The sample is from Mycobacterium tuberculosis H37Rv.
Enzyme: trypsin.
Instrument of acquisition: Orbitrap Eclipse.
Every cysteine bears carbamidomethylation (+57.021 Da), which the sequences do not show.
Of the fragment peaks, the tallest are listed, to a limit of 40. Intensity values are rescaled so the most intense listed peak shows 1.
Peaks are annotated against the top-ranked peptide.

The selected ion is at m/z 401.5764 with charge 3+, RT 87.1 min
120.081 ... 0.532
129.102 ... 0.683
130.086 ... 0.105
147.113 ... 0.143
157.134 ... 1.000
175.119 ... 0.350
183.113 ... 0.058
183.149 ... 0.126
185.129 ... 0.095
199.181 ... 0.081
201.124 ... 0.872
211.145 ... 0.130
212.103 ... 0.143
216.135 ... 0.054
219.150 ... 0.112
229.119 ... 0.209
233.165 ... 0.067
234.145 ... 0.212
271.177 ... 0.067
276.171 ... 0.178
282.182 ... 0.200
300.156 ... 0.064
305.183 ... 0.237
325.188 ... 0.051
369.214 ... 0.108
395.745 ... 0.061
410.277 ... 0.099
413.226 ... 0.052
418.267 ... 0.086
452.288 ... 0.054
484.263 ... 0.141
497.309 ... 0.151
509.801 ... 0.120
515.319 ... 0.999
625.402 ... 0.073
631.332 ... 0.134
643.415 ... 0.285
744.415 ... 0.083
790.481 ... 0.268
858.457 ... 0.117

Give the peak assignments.
y_1 147.113, y_2 234.145, y_3 305.183, y_4 418.267, y_5 515.319, y_6 643.415, y_7 790.481, y_7++ 395.745, y_8++ 452.288, y_9++ 509.801, b_2 185.129, b_3 300.156, y_1-H2O 129.102, y_1-NH3 130.086, y_2-H2O 216.135, y_4-NH3++ 201.124, y_5-H2O 497.309, y_6-H2O 625.402, a_2 157.134, int PL-CO 183.149, int PL 211.145, int ID 229.119, int FK 276.171, int PLA 282.182, int PLAS 369.214, int KPLA 410.277, F immonium 120.081

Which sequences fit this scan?
AIDLFKPLASK (99%)
Probably co-isolated: VFPNLFATHR [z=3] - y_1 175.119, y_3 413.226, y_4 484.263, y_5 631.332, y_6 744.415, y_7 858.457